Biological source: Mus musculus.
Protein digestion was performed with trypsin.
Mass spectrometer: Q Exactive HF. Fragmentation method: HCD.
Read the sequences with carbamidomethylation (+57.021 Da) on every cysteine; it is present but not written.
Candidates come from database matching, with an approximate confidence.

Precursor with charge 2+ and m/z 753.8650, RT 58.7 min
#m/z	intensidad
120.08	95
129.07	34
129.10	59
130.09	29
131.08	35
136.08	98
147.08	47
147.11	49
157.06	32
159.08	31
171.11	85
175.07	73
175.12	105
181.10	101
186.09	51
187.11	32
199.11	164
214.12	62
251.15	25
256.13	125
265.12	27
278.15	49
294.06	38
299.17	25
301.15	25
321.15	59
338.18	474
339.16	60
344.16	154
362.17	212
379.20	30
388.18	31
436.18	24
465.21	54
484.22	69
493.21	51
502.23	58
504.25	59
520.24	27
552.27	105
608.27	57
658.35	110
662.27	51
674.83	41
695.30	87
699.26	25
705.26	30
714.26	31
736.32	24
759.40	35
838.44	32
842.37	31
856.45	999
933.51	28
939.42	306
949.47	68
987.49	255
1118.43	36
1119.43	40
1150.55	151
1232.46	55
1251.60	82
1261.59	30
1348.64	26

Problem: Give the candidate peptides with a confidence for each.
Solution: SAPTYMPTPEAVSR
Probability correct: 99%

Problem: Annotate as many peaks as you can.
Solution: y1 175.12 | y6 658.35 | y7 759.40 | y8 856.45 | y9 987.49 | y10 1150.55 | y11 1251.60 | y12 1348.64 | y12^2+ 674.83 | b2 159.08 | b3 256.13 | b5 520.24 | y8-H2O 838.44 | b4-H2O 339.16 | b5-H2O 502.23 | a2 131.08 | internal AV 171.11 | internal PT-H2O 181.10 | internal VS 187.11 | internal PT 199.11 | internal TY 265.12 | internal PTY-H2O 344.16 | internal PTY 362.17 | internal PTYM 493.21 | immonium Y 136.08

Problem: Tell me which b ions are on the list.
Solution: b2, b3 and b5.